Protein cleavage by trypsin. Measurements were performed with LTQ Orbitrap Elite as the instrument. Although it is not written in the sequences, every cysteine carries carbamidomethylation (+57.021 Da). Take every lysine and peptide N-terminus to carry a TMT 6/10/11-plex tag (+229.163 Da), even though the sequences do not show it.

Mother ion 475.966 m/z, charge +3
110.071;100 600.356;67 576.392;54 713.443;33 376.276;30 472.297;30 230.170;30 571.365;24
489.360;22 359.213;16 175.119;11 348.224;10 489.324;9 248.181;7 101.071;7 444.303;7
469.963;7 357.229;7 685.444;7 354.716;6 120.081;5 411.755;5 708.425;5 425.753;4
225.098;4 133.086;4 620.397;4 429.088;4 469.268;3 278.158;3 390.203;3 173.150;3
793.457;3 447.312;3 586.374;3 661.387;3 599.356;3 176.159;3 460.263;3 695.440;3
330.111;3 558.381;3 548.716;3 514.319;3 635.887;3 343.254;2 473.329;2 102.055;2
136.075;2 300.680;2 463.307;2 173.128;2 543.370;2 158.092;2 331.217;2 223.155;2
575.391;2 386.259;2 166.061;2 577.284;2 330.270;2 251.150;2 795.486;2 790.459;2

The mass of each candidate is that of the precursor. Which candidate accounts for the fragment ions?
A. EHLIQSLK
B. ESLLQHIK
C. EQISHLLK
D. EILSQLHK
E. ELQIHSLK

ELQIHSLK, labeled E.

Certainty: 0.99
Matched peaks: 376.28 is y1 +K; 489.36 is y2 +L; 576.39 is y3 +S; 357.23 is y4++ +H; 359.21 is b1 +E; 472.30 is b2 +L; 600.36 is b3 +Q; 713.44 is b4 +I; 425.75 is b5++ +H; 469.27 is b6++ +S; 558.38 is y3-H2O; 695.44 is y4-H2O; 348.22 is y4-H2O++; 460.26 is b6-H2O++; 331.22 is a1; 444.30 is a2; 685.44 is a4; 469.96 is parent-H2O+++; 223.16 is int. IH-CO; 225.10 is int. HS; 251.15 is int. IH; 101.07 is immonium Q; 102.06 is immonium E; 110.07 is immonium H; 230.17 is tag ion